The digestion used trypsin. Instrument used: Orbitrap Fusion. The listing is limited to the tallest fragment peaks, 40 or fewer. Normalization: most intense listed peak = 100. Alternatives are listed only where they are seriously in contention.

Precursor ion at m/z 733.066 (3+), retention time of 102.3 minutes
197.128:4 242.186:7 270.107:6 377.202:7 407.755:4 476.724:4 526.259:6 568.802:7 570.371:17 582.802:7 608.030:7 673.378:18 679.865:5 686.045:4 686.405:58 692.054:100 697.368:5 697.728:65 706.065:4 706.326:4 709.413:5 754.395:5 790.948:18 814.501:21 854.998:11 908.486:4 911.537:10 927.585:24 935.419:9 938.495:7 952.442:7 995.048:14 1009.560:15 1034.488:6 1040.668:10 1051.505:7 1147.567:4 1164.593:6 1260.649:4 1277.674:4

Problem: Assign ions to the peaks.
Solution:
| m/z | ion |
|---|---|
| 377.202 | y3 |
| 686.405 | y6 |
| 814.501 | y7 |
| 407.755 | y7++ |
| 927.585 | y8 |
| 1040.668 | y9 |
| 570.371 | y10++ |
| 709.413 | y12++ |
| 790.948 | y13++ |
| 854.998 | y14++ |
| 911.537 | y15++ |
| 608.030 | y15+++ |

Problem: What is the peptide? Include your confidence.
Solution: (+42.01)-M(+15.99)ADIKYYDVILKPVITEK [near certain, 99%]